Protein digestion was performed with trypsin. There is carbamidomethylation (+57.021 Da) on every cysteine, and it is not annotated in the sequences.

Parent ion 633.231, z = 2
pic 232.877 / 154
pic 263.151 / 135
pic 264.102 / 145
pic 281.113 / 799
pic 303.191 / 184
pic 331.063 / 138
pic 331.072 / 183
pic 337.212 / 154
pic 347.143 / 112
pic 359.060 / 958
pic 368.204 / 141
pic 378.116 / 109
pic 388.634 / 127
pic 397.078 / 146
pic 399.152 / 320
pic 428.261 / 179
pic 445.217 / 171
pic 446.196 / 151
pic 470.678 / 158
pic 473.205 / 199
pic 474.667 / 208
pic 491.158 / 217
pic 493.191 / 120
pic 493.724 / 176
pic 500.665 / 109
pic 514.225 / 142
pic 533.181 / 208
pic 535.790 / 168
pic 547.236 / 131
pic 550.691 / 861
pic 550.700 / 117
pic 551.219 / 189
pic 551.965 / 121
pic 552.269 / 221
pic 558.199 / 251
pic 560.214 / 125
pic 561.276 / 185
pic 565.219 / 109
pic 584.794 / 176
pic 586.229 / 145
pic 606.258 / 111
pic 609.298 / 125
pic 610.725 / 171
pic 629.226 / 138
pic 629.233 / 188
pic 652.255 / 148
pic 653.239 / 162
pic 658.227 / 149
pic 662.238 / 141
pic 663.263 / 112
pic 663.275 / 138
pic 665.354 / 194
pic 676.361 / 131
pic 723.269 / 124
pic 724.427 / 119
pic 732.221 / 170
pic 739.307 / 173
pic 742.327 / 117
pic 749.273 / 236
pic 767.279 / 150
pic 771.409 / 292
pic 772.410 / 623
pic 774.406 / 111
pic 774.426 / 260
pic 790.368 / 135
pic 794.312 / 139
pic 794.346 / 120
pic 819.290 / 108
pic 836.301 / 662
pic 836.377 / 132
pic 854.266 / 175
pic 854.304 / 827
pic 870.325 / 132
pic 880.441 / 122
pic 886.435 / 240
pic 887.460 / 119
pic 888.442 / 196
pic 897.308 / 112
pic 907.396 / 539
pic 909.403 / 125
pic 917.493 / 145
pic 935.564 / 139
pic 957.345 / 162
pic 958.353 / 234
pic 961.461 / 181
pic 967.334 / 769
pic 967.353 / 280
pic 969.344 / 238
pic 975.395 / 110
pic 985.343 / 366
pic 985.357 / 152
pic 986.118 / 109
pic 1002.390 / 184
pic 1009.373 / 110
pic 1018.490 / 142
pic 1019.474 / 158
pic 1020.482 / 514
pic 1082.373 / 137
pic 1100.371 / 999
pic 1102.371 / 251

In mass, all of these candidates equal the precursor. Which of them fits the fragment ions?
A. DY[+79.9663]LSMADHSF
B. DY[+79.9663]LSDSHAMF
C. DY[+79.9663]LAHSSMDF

Which one? C, DY[+79.9663]LAHSSMDF. Matches among the b and y ions: 5 for A, 6 for B and 10 for C.

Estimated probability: 0.99
What each peak is: y2 = 281.113 | a2 = 331.072 | b2 = 359.060 | b9^2 = 550.691 | int(Y[+79.9663]LAH) = 565.219 | b5-H2O = 662.238 | y6 = 723.269 | b6-H2O = 749.273 | b6 = 767.279 | y7 = 794.312 | b7-H2O = 836.301 | b7 = 854.304 | y8 = 907.396 | b8-H2O = 967.334 | b8 = 985.343 | b9-H2O = 1082.373 | b9 = 1100.371